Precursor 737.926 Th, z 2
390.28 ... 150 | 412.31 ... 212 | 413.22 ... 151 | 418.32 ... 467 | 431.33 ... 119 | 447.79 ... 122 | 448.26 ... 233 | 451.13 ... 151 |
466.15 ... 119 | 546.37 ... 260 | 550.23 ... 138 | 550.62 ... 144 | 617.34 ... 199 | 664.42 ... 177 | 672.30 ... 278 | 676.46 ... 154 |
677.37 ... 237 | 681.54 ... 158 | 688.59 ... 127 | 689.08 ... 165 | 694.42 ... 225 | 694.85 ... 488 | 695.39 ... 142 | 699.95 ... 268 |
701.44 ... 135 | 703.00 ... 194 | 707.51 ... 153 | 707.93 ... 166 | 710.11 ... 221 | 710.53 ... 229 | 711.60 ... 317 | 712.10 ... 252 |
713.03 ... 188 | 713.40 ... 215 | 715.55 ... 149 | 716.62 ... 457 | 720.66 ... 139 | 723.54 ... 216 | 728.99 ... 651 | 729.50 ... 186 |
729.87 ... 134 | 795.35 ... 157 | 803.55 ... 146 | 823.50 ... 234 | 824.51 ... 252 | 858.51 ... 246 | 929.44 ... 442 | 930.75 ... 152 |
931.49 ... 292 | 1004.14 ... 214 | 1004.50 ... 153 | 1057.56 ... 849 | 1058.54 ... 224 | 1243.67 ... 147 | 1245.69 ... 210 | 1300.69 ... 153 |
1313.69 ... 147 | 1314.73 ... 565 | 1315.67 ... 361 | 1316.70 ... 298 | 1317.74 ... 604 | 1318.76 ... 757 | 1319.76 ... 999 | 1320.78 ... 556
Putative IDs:
1. (+304.21)-IQAWGALAQGR (0.85)
2. (+304.21)-LQAWGALAQGR (0.15)
Modifications: a TMTpro tag on the N-terminus; Calculated mass: 1473.8377 Da; Explained intensity: 27%; Backbone bonds with an ion: 8 of 10; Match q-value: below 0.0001; Precursor neutral mass: 1473.837 Da
Fragment assignments, taking the likeliest candidate: 1057.56: y10+ | 728.99: prec-H2O++ | 418.32: b1+ | 929.44: y9+ | 931.49: b6+ | 672.30: y7+ | 546.37: b2+ | 858.51: y8+ | 1058.54: y10+ iso1 | 617.34: b3+ | 1300.69: b10+ | 390.28: a1+ | 1243.67: b9+ | 803.55: b4+ | 431.33: y4+

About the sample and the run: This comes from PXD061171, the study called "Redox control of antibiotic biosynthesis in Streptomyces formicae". The sample was obtained from Streptomyces formicae. Proteins were subjected to digestion with trypsin. The fragmentation method was CID, and the measurements were made on Orbitrap Eclipse. Fragment m/z values are accurate only to about 0.5.